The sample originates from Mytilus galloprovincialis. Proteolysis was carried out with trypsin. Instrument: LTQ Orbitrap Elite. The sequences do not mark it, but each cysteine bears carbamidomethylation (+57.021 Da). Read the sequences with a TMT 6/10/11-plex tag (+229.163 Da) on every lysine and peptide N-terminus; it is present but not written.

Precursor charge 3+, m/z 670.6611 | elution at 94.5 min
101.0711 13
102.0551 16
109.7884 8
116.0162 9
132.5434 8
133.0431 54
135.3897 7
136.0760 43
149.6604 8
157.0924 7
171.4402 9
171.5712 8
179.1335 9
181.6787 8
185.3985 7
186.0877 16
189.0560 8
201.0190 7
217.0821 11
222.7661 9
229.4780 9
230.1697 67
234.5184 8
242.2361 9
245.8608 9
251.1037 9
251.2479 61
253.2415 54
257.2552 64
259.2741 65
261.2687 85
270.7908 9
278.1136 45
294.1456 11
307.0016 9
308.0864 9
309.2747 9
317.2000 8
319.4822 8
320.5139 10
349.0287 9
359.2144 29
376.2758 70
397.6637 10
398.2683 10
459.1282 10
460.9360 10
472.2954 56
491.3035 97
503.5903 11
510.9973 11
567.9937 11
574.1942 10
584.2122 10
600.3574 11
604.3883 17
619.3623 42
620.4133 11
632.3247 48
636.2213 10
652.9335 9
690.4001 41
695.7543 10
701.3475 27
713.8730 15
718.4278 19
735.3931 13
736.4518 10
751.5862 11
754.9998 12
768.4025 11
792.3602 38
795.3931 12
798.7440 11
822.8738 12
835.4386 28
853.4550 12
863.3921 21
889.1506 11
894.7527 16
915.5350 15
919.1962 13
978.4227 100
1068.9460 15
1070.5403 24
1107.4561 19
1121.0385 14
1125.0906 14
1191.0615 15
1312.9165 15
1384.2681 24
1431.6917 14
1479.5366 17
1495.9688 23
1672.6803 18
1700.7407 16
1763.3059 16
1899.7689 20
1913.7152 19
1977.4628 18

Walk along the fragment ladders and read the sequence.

The uncharged mass of the precursor at m/z 670.6611 (3+) is 2008.961 Da.

y series, C-terminal residue first, counted from water plus a proton (19.018):
y1 376.2758: +357.2580 = K(+229.16)
y2 491.3035: +115.0277 = D
y3 604.3883: +113.0848 = L/I
y4 718.4278: +114.0395 = N
MH+ - last y ion: 1291.54 = a gap that this step does not resolve

The b ladder begins at 1.007 (a proton) and is read from the N-terminus:
b1 359.2144: +358.2071 = E with the terminal +229.16
b2 472.2954: +113.0810 = L/I
b3 632.3247: +160.0293 = C(+57.02)
b4 792.3602: +160.0355 = C(+57.02)
b5 863.3921: +71.0319 = A
b6 978.4227: +115.0306 = D
b7 1107.4561: +129.0334 = E

From b 1107.4561, y 718.4278 and the neutral mass: 185.09 = perhaps A + N, or G + Q (order unknown)

What the steps support is ELCCADE(185.09 Da)NLDK; they leave the rest open. L is written for L/I.

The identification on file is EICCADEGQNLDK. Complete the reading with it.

185.09: GQ, 185.080 by calculation
Its calculated mass is 2008.960 Da, and the precursor gives 2008.961.

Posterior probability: 0.99
Marked peaks:
* 101.0711 = imm Q
* 102.0551 = imm E
* 133.0431 = imm C(cam)
* 230.1697 = tag ion
* 359.2144 = b1+
* 376.2758 = y1+
* 472.2954 = b2+
* 491.3035 = y2+
* 604.3883 = y3+
* 632.3247 = b3+
* 718.4278 = y4+
* 792.3602 = b4+
* 863.3921 = b5+
* 978.4227 = b6+
* 1107.4561 = b7+